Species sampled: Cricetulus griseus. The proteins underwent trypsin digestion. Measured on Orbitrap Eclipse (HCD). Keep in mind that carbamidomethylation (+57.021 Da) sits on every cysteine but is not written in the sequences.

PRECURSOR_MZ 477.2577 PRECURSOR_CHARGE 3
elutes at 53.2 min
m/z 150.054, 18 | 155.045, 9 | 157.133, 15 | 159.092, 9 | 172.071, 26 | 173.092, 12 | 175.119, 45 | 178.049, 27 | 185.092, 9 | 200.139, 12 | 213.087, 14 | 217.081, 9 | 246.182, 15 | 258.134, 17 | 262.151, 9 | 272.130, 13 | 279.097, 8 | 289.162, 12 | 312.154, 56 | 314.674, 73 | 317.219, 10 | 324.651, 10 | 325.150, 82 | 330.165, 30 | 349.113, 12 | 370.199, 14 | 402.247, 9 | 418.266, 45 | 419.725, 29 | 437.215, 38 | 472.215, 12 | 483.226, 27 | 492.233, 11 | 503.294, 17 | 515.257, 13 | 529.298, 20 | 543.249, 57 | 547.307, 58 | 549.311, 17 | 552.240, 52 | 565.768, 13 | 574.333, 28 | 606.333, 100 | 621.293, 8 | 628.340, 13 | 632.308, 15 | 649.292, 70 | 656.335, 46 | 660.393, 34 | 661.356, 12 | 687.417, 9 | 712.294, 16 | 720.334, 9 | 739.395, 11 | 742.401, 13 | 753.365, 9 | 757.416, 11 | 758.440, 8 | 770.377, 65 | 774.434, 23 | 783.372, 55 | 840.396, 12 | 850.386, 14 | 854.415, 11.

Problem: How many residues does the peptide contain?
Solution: Number of residues: 13.

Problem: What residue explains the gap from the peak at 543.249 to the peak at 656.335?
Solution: A gap of 113.086 fits leucine or isoleucine (L/I), residue mass 113.084.

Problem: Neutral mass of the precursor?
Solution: 1428.751 Da. Working: subtract the proton mass 1.00728 from the m/z, then multiply by 3.

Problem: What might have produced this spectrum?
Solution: {"AERDALNIETAVK": "99%"}

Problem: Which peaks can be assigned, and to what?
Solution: 246.182 = y2 | 317.219 = y3 | 418.266 = y4 | 547.307 = y5 | 660.393 = y6 | 774.434 = y7 | 472.215 = b4 | 543.249 = b5 | 272.130 = b5^2 | 656.335 = b6 | 770.377 = b7 | 529.298 = y5-H2O | 757.416 = y7-NH3 | 606.333 = y11-H2O^2 | 173.092 = a2 | 515.257 = a5 | 628.340 = a6

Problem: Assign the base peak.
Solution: The peak at m/z 606.333 is assigned to y11-H2O^2, which represents the last 11 residues (RDALNIETAVK), charge 2+ after loss of water.

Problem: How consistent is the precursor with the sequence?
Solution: Referenced to the computed m/z of 477.2597, the error is -4.2 ppm.

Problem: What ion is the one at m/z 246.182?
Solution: m/z 246.182 is y2: the last 2 residues (VK), charge 1+.